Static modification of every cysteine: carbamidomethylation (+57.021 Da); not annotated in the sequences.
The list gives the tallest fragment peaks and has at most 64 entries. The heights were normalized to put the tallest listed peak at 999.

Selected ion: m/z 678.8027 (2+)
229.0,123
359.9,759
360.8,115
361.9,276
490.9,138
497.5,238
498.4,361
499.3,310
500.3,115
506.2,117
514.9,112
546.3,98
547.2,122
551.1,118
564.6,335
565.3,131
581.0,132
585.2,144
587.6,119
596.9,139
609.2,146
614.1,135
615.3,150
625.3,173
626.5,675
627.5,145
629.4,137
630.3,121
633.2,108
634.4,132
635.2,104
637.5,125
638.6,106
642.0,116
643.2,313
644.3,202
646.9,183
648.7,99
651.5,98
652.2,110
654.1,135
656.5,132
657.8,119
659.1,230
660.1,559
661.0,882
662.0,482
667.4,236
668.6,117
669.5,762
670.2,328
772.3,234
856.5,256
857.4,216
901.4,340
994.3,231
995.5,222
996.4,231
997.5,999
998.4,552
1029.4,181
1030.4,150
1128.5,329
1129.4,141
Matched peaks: y5 609.2; y6 772.3; y7 901.4; y8 1029.4; y9 1128.5; y9^2 564.6; y10^2 629.4; b2 229.0; b5 585.2; b8 994.3; precursor-H2O^2 669.5; y8 13C 1030.4; y9 13C 1129.4
Leading candidate: VEVQEYDMSEK
Reliability: secure
Backbone bonds with an ion: 7 of 10; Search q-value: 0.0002; Observed mass: 1355.591 Da; Order not shown by the fragments: D7-M8, S9-K11

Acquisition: Enzyme: trypsin. Method used for fragmentation: CID. The fragment scans are low resolution (about ±0.5 m/z).